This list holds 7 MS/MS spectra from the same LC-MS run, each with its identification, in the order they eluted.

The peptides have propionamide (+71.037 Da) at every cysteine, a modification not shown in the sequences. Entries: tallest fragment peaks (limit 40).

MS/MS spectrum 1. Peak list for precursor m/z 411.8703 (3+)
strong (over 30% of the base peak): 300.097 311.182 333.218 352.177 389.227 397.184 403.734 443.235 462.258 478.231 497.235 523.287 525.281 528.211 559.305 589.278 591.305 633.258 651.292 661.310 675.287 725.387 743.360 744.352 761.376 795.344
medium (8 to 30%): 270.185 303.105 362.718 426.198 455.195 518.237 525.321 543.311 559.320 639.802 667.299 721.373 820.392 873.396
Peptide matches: {"YLHSCPESVK": "90%"}
Mods: only the fixed ones
Identified fragments:
  559.31 y5
  675.29 b5
  333.22 y3
  462.26 y4
  820.39 y7

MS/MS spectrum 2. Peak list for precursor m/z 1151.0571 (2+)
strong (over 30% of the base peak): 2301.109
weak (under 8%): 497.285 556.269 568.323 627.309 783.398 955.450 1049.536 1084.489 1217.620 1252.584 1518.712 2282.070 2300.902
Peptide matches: {"LGGEAGAAGVGDEPAPPEGTAPGPAR": "90%"}
Mods: none
Identified fragments:
  2301.11 prec
  1049.54 y11
  1252.58 b15
  783.40 b10
  1217.62 y13
  1084.49 b13
  497.29 y5
  1518.71 y16
  627.31 b8
  556.27 b7
  955.45 b12
  568.32 y6

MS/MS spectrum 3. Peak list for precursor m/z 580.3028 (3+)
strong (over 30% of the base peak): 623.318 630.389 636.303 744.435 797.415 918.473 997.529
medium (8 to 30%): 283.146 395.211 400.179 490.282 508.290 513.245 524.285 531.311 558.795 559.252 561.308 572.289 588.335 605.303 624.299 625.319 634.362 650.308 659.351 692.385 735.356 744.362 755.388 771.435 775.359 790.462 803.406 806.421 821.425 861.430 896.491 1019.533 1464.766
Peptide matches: {"HIGSIDPTCNVADVVK": "99%"}
Mods: only the fixed ones
Identified fragments:
  623.32 b6
  918.47 y8
  630.39 y6
  744.44 y7
  531.31 y5
  803.41 b8-H2O
  821.43 b8
  1019.53 y9
  490.28 b5-H2O
  395.21 b4
  558.80 y10^2
  508.29 b5
  605.30 b6-H2O

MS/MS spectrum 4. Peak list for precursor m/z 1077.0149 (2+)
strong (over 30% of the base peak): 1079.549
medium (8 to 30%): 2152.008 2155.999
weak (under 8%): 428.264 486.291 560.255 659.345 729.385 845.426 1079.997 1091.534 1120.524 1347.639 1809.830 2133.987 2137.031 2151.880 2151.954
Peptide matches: {"MIVSDIM[Oxidation]QQAQYDQPLEK": "90%"}
Mods: oxidation on M7
Identified fragments:
  486.29 y4
  1809.83 y15
  659.35 b6
  729.39 y6
  1091.53 y9
  1347.64 y11

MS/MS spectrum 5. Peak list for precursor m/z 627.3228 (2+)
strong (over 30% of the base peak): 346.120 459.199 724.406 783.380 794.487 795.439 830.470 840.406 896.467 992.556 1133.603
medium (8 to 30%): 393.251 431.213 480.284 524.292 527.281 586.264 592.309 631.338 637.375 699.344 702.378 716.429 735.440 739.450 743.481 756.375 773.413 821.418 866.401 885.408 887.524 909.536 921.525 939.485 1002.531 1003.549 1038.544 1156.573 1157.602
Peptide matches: {"CGNIASIMVFK": "99%"}
Mods: only the fixed ones
Identified fragments:
  795.44 y7
  724.41 y6
  346.12 b3
  459.20 b4
  524.29 y4
  637.38 y5
  393.25 y3

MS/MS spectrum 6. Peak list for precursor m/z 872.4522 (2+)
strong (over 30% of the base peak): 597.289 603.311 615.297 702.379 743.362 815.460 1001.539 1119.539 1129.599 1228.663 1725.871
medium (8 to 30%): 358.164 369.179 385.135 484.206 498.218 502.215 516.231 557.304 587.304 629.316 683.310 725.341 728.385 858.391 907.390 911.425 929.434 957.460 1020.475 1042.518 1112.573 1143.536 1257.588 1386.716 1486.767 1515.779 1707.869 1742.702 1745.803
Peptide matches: {"LDEGTVQWIVDQAAAK": "99%"}
Mods: none
Identified fragments:
  1001.54 y9
  1129.60 y10
  702.38 y7
  815.46 y8
  1228.66 y11
  603.31 y6
  597.29 b6-H2O
  743.36 b7
  615.30 b6
  1515.78 y14
  498.22 b5-H2O
  929.43 b8
  1042.52 b9
  911.43 b8-H2O
  516.23 b5
  725.34 b7-H2O
  587.30 a6
  1112.57 y10-NH3
  358.16 b3

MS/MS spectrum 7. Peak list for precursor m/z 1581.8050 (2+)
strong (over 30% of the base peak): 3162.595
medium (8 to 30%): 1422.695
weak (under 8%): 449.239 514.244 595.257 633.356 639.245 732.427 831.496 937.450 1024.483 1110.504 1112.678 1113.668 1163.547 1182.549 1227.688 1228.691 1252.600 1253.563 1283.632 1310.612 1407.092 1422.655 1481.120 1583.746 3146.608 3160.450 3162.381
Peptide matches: {"VAM[Oxidation]NVYELSSAAGLPCEIDPALVVALSSQK": "90%"}
Mods: oxidation on M3
Identified fragments:
  3162.60 prec
  1422.70 b14
  449.24 y4
  1163.55 b11-H2O
  831.50 y8
  1228.69 y12 iso1
  633.36 y6
  1227.69 y12
  1112.68 y11
  732.43 y7
  1252.60 b12
  1110.50 b10

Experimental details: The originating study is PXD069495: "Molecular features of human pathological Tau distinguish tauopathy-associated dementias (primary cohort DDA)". Biological source: Homo sapiens. Protease: trypsin. Measured on timsTOF Pro.